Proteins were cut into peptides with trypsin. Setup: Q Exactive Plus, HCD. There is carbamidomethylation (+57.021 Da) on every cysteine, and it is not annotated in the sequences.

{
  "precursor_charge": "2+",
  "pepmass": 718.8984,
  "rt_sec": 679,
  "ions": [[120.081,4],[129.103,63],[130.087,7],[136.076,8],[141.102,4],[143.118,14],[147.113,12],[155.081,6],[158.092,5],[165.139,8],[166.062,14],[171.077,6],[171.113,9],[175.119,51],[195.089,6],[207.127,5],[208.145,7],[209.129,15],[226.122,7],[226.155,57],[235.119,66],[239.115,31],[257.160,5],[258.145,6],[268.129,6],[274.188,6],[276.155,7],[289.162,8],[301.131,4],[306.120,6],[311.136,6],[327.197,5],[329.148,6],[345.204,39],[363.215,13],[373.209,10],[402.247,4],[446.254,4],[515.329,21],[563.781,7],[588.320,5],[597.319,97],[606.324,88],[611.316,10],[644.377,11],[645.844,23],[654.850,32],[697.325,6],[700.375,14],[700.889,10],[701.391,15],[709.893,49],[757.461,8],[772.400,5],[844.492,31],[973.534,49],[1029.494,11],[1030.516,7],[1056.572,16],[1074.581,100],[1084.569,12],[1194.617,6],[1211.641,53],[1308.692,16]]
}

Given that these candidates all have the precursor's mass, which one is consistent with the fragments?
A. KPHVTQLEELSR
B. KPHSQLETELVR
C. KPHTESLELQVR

Candidate C.

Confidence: 0.99
What each peak is: y1-NH3 (158.092), y1 (175.119), b2-H2O (208.145), b2-NH3 (209.129), b2 (226.155), int PH (235.119), int HT (239.115), y2-NH3 (257.160), y2 (274.188), b3-H2O (345.204), b3 (363.215), y3 (402.247), b4-H2O (446.254), y4 (515.329), y10-H2O(2+) (597.319), y10(2+) (606.324), y5 (644.377), y11-H2O(2+) (645.844), y11(2+) (654.850), precursor-H2O(2+) (709.893), y6 (757.461), y7 (844.492), y8 (973.534), y9-H2O (1056.572), y9 (1074.581), y10-NH3 (1194.617), y10 (1211.641), y11 (1308.692)